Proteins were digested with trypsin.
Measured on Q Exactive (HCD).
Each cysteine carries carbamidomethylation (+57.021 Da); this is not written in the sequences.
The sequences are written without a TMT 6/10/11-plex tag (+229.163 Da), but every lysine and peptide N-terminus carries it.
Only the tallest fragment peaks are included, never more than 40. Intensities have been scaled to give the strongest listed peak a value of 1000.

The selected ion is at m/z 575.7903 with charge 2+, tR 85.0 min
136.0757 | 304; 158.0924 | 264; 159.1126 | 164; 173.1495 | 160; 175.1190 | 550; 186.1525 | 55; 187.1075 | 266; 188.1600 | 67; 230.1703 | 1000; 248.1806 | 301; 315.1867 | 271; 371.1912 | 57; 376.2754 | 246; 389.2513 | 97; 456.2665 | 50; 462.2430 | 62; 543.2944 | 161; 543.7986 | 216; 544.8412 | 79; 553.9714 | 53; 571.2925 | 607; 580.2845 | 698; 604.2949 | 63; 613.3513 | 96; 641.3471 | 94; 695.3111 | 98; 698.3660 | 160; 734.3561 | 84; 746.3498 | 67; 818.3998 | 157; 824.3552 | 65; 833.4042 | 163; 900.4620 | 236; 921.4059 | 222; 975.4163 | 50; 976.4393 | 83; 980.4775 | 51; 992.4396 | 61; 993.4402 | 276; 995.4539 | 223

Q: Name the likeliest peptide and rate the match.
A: PEDYQGGR (99%)

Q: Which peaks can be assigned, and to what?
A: 230.1703 (tag ion), 580.2845 (y5), 571.2925 (b3), 175.1190 (y1), 136.0757 (imm Y), 158.0924 (y1-NH3), 543.2944 (a3), 695.3111 (y6), 734.3561 (b4), 824.3552 (y7), 456.2665 (b2)

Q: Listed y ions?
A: y1, y5, y6 and y7.

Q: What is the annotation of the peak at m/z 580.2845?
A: The peak at m/z 580.2845 is assigned to y5, which represents the last 5 residues (YQGGR), charge 1+.

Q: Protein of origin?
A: Protein disulfide-isomerase A6 (PDIA6, Q15084), residues 111 to 118.